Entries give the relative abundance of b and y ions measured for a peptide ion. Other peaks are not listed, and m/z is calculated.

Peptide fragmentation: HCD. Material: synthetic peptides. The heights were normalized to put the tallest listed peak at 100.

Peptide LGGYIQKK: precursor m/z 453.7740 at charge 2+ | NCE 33
[147.113, 16] [y1]
[171.113, 25] [b2]
[228.134, 12] [b3]
[258.679, 1] [y4^2]
[275.208, 29] [y2]
[340.211, 8] [y5^2]
[368.721, 17] [y6^2]
[391.198, 21] [b4]
[397.232, 41] [y7^2]
[403.266, 24] [y3]
[504.282, 3] [b5]
[516.350, 31] [y4]
[679.414, 8] [y5]
[736.435, 29] [y6]
[793.457, 100] [y7]

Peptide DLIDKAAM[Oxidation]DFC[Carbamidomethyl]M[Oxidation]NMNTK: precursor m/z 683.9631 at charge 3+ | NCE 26
[147.113, 12] [y1]
[229.118, 46] [b2]
[248.160, 11] [y2]
[342.202, 4] [b3]
[362.203, 12] [y3]
[457.680, 14] [y7^2]
[493.244, 4] [y4]
[495.234, 5] [b9^2]
[531.214, 9] [y8^2]
[607.287, 16] [y5]
[727.398, 4] [b7]
[754.322, 25] [y6]
[797.330, 11] [y13^2]
[854.844, 55] [y14^2]
[874.434, 9] [b8]
[911.386, 100] [y15^2]
[914.353, 43] [y7]
[989.461, 29] [b9]
[1061.421, 7] [y8]
[1136.529, 4] [b10]
[1176.448, 5] [y9]

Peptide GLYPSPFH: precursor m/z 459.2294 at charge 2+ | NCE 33
[156.077, 85] [y1]
[171.113, 15] [b2]
[292.645, 41] [y5^2]
[303.145, 17] [y2]
[374.177, 9] [y6^2]
[400.198, 100] [y3]
[487.230, 42] [y4]
[584.283, 73] [y5]
[747.346, 9] [y6]

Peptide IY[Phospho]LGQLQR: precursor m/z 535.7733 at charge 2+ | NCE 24
[175.119, 8] [y1]
[303.178, 8] [y2]
[357.121, 100] [b2]
[357.716, 1] [y6^2]
[416.262, 11] [y3]
[470.205, 23] [b3]
[479.231, 1] [y7^2]
[544.320, 6] [y4]
[601.342, 44] [y5]
[655.285, 5] [b5]
[714.426, 84] [y6]
[768.369, 3] [b6]
[896.428, 2] [b7]
[957.455, 21] [y7]

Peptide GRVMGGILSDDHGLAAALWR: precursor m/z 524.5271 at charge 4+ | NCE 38
[175.119, 20] [y1]
[214.130, 6] [b2]
[313.198, 3] [b3]
[361.198, 23] [y2]
[444.239, 3] [b4]
[474.282, 20] [y3]
[497.783, 22] [y9^2]
[501.260, 7] [b5]
[532.283, 1] [y15^3]
[545.319, 22] [y4]
[555.296, 10] [y10^2]
[558.282, 100] [b6]
[612.810, 9] [y11^2]
[616.357, 28] [y5]
[619.801, 4] [b12^2]
[648.312, 16] [b13^2]
[656.326, 38] [y12^2]
[671.366, 60] [b7]
[687.394, 42] [y6]
[704.854, 6] [b14^2]
[712.868, 15] [y13^2]
[740.372, 4] [b15^2]
[784.450, 2] [b8]
[800.478, 21] [y7]
[857.499, 73] [y8]
[994.558, 7] [y9]
[1101.536, 3] [b11]

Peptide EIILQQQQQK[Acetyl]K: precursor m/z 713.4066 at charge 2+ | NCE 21
[147.113, 32] [y1]
[243.134, 53] [b2]
[317.218, 28] [y2]
[356.218, 66] [b3]
[445.277, 26] [y3]
[469.302, 28] [b4]
[479.259, 20] [y7^2]
[535.801, 75] [y8^2]
[573.336, 31] [y4]
[592.343, 100] [y9^2]
[597.361, 19] [b5]
[640.354, 3] [b10^2]
[648.885, 3] [y10^2]
[701.394, 42] [y5]
[725.419, 14] [b6]
[829.453, 69] [y6]
[853.478, 10] [b7]
[957.511, 72] [y7]
[981.536, 9] [b8]
[1070.595, 56] [y8]
[1109.595, 8] [b9]
[1183.679, 16] [y9]
[1279.700, 15] [b10]

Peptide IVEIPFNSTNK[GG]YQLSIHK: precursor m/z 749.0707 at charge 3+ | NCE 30
[147.113, 4] [y1]
[213.160, 42] [b2]
[284.172, 14] [y2]
[342.202, 52] [b3]
[397.256, 3] [y3]
[455.286, 2] [b4]
[484.288, 10] [y4]
[597.372, 6] [y5]
[622.841, 1] [y9^2]
[716.881, 3] [y11^2]
[725.430, 7] [y6]
[773.902, 9] [y12^2]
[847.436, 7] [y13^2]
[888.494, 14] [y7]
[895.963, 100] [y14^2]
[952.505, 12] [y15^2]
[1017.026, 6] [y16^2]
[1066.560, 5] [y17^2]
[1130.632, 4] [y8]
[1244.675, 5] [y9]
[1345.722, 3] [y10]
[1432.754, 4] [y11]
[1546.797, 2] [y12]

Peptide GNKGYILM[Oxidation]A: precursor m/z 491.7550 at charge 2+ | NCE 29
[172.072, 7] [b2]
[237.090, 100] [y2]
[300.167, 13] [b3]
[350.174, 31] [y3]
[357.188, 9] [b4]
[373.713, 8] [b7^2]
[463.258, 8] [y4]
[520.251, 26] [b5]
[633.336, 72] [b6]
[746.420, 75] [b7]
[811.438, 8] [y7]

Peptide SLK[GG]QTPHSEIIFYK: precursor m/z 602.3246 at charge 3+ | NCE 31
[147.113, 40] [y1]
[201.123, 35] [b2]
[310.176, 40] [y2]
[342.210, 6] [y5^2]
[443.261, 38] [b3]
[453.743, 2] [b7^2]
[457.245, 26] [y3]
[518.777, 29] [y8^2]
[561.781, 14] [b9^2]
[567.303, 45] [y9^2]
[570.329, 9] [y4]
[571.320, 6] [b4]
[617.827, 19] [y10^2]
[618.323, 26] [b10^2]
[672.367, 4] [b5]
[674.865, 10] [b11^2]
[681.856, 27] [y11^2]
[683.413, 9] [y5]
[748.399, 5] [b12^2]
[802.925, 100] [y12^2]
[812.455, 10] [y6]
[899.487, 32] [y7]
[1036.546, 12] [y8]
[1122.554, 3] [b9]
[1133.599, 34] [y9]
[1234.647, 12] [y10]
[1235.638, 10] [b10]

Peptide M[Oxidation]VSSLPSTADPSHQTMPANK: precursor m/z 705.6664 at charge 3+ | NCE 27
[147.113, 3] [y1]
[247.111, 27] [b2]
[261.156, 4] [y2]
[332.193, 2] [y3]
[334.143, 11] [b3]
[421.175, 4] [b4]
[429.246, 19] [y4]
[534.259, 6] [b5]
[555.772, 9] [y10^2]
[560.286, 3] [y5]
[631.312, 2] [b6]
[661.334, 2] [y6]
[699.328, 6] [y13^2]
[742.844, 4] [y14^2]
[791.370, 100] [y15^2]
[847.912, 10] [y16^2]
[891.428, 15] [y17^2]
[926.451, 6] [y8]
[934.944, 54] [y18^2]
[984.478, 4] [y19^2]
[1110.536, 11] [y10]
[1225.563, 4] [y11]
[1296.600, 3] [y12]
[1581.733, 3] [y15]